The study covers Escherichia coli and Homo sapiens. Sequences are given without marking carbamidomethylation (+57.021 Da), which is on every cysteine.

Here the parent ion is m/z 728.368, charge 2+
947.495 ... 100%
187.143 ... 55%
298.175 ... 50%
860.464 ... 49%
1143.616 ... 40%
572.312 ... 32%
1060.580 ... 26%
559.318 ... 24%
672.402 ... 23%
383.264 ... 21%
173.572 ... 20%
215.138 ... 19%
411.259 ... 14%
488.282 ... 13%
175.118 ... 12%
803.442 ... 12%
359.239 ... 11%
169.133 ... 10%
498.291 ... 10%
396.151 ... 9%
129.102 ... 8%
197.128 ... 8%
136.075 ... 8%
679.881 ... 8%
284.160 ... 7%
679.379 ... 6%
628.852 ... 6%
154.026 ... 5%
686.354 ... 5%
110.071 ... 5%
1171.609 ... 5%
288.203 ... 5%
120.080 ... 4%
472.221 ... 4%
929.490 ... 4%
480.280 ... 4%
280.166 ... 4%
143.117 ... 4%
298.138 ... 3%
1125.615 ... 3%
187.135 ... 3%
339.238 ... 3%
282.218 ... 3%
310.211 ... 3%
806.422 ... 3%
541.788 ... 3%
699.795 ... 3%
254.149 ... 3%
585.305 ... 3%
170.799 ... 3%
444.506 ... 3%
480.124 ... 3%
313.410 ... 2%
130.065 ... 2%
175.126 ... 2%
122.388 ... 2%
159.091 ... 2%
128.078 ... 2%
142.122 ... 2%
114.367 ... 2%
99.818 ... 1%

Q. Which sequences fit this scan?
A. TLT(ph)LSGMLAEAIR (0.99)

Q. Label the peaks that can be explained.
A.
947.50	y9
187.14	a2
298.18	b3-H3PO4
860.46	y8
1143.62	y11-H3PO4
572.31	y11-H3PO4++
1060.58	y10
559.32	y5
672.40	y6
215.14	b2
411.26	b4-H3PO4
488.28	y4
175.12	y1
803.44	y7
359.24	y3
498.29	b5-H3PO4
396.15	b3
197.13	b2-H2O
679.88	precursor-H3PO4++ 13C
679.38	precursor-H3PO4++
628.85	y12-H3PO4++
686.35	b7-H3PO4
288.20	y2
929.49	y9-H2O